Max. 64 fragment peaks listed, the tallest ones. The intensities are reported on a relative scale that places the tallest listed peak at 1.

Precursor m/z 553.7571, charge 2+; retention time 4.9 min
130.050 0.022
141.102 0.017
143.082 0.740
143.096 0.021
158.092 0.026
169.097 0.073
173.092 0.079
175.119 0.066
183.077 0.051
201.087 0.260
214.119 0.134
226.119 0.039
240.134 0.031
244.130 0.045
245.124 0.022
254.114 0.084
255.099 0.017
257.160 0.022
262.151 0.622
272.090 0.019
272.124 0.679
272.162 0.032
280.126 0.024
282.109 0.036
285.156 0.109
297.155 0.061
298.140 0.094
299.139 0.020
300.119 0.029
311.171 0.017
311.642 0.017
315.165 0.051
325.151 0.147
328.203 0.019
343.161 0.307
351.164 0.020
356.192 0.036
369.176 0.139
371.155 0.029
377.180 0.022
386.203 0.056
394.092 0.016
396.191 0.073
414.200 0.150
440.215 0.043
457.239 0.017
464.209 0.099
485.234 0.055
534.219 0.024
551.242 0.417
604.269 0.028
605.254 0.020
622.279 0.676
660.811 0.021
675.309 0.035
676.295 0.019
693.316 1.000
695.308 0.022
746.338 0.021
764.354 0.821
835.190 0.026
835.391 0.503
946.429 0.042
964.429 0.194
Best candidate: AEAAAAGDGAVFG, likely, 70%
Ions assigned: 143.082 is internal AA, 173.092 is a2, 183.077 is b2-18, 201.087 is b2, 214.119 is internal AAA, 244.130 is a3, 254.114 is b3-18, 272.124 is b3, 285.156 is internal AAAA, 315.165 is a4, 325.151 is b4-18, 343.161 is b4, 386.203 is a5, 396.191 is b5-18, 414.200 is b5, 457.239 is a6, 485.234 is b6, 604.269 is y7-18, 622.279 is y7, 675.309 is y8-18, 693.316 is y8, 746.338 is y9-18, 764.354 is y9, 835.391 is y10

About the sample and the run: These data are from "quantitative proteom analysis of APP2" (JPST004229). Derived from Arabidopsis thaliana. Cleaved with trypsin. Peptides were fragmented with HCD and the spectra were recorded on Orbitrap Exploris 480.